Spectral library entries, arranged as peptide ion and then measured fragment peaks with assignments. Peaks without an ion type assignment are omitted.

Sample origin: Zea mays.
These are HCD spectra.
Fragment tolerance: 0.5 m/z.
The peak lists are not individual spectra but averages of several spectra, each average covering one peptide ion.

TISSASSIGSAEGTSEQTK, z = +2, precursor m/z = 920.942
187.13 54 a2
215.17 23 b2
248.20 7 y2
284.19 7 b3-H2O
302.26 7 b3
358.27 8 y3-H2O
359.25 11 y3-NH3
371.26 11 b4-H2O
376.31 11 y3
442.29 15 b5-H2O
460.35 8 b5
505.31 8 y4
592.35 18 y5
616.45 9 b7-H2O
693.44 10 y6
750.55 33 y7
751.46 15 y7 iso1
879.49 19 y8
880.57 10 y8 iso1
950.53 19 y9
951.54 10 y9 iso1
1037.52 23 y10
1038.57 11 y10 iso1
1076.56 14 y11-H2O
1094.58 100 y11
1095.58 61 y11 iso1
1207.61 24 y12
1208.66 17 y12 iso1
1294.70 16 y13
1295.68 14 y13 iso1
1381.70 27 y14
1382.69 18 y14 iso1
1452.84 7 y15
1626.86 12 y17
Certainty: confident, 99%

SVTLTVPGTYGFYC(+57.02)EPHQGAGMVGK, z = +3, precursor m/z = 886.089
159.08 32 a2
187.17 33 b2
204.23 13 y2
270.22 31 b3-H2O
288.27 18 b3
303.26 10 y3
383.32 11 b4-H2O
401.29 12 b4
484.32 20 b5-H2O
491.41 15 y5
502.37 10 b5
583.44 11 b6-H2O
619.42 18 y7
729.52 10 y8-H2O
747.58 14 y8
946.51 15 b17-H2O 2+
981.58 42 y10
982.56 17 y10 iso1
1028.76 100 y19 2+
1270.61 14 y12
1271.63 10 y12 iso1
1433.70 17 y13
1434.79 11 y13 iso1
Certainty: confident, 99%

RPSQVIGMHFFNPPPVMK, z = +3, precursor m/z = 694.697
147.10 20 y1
171.19 9 b3 2+
278.19 20 y2
503.69 36 b9 2+
568.49 11 b5 or b10-H2O 2+
571.42 27 y5
572.45 13 y5 iso1
577.61 35 b10 2+
607.53 10 y10 2+
668.47 51 y6
681.51 10 b6
699.11 9 b12-H2O 2+
708.25 100 b12 2+
738.51 16 b7
756.74 32 b13 2+
782.50 12 y7
841.58 18 a8
869.56 56 b8
929.50 14 y8
1006.66 12 b9
Certainty: confident, 99%